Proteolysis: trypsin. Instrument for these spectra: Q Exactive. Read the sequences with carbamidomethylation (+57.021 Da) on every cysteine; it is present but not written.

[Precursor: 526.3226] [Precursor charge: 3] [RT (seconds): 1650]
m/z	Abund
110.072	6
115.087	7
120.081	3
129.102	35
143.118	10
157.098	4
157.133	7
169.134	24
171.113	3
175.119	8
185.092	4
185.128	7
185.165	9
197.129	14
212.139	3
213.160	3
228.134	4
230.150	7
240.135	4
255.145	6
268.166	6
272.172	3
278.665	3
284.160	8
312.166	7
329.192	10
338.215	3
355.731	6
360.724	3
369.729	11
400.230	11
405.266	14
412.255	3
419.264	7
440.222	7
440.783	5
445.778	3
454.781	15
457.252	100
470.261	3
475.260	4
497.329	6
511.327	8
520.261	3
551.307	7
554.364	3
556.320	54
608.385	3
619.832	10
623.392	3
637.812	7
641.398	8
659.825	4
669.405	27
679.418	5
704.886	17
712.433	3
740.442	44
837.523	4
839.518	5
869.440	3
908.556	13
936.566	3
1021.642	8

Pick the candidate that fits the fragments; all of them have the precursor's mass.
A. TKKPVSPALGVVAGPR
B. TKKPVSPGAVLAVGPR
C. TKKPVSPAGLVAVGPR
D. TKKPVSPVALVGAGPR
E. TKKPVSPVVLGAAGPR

(D)

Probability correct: 98%
Explained peaks: 457.252 [y(5)], 556.320 [y(6)], 740.442 [y(8)], 129.102 [int(VG-CO)], 669.405 [y(7)], 169.134 [int(PV-CO)], 454.781 [b(9)²⁺], 197.129 [int(PV)], 908.556 [b(9)], 400.230 [y(4)], 369.729 [b(7)²⁺], 329.192 [y(3)], 185.165 [int(LV-CO)], 175.119 [y(1)], 284.160 [int(PVS)], 511.327 [b(10)²⁺], 641.398 [b(6)], 1021.642 [b(10)], 230.150 [b(2)], 440.222 [y(5)-NH3], 185.128 [int(AL)], 312.166 [y(3)-NH3], 419.264 [b(8)²⁺], 157.133 [int(AL-CO)], 268.166 [int(PVA)], 255.145 [y(2)-NH3], 839.518 [y(9)], 228.134 [int(VGA)], 837.523 [b(8)], 157.098 [int(VG)], 185.092 [int(SP)], 212.139 [b(2)-H2O], 213.160 [int(LV)], 936.566 [y(10)], 272.172 [y(2)], 554.364 [b(5)], 412.255 [int(KPVS)], 445.778 [b(9)-H2O²⁺], 171.113 [b(3)-NH3²⁺], 623.392 [b(6)-H2O], 278.665 [y(6)²⁺], 360.724 [b(7)-H2O²⁺]